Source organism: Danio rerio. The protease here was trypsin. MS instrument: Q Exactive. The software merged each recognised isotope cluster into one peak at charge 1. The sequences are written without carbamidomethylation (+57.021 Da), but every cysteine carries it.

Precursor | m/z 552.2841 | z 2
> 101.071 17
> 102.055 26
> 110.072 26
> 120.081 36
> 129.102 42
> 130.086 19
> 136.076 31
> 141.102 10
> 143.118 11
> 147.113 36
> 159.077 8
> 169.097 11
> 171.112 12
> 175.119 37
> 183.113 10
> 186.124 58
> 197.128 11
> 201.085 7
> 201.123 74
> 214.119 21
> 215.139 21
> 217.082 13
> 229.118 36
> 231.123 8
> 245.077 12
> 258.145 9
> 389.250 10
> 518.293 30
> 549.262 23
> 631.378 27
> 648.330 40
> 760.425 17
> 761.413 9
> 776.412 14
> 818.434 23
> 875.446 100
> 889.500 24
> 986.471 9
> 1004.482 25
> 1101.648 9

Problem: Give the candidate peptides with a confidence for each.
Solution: VEDEIETLR (confidence 0.99)

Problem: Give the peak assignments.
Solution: 102.055 = imm. E, 175.119 = y1, 201.123 = a2, 229.118 = b2, 389.250 = y3, 518.293 = y4, 631.378 = y5, 760.425 = y6, 875.446 = y7, 986.471 = y8-18, 1004.482 = y8

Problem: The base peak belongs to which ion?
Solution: The peak at m/z 875.446 is assigned to y7, which represents the last 7 residues (DEIETLR), charge 1+.

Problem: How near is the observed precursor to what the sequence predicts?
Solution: By calculation the m/z is 552.2826, which means an error of +2.7 ppm.

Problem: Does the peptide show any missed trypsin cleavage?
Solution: The peptide contains none.

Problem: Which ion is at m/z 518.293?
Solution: The identity of the m/z 518.293 peak is y4: the last 4 residues (ETLR), charge 1+.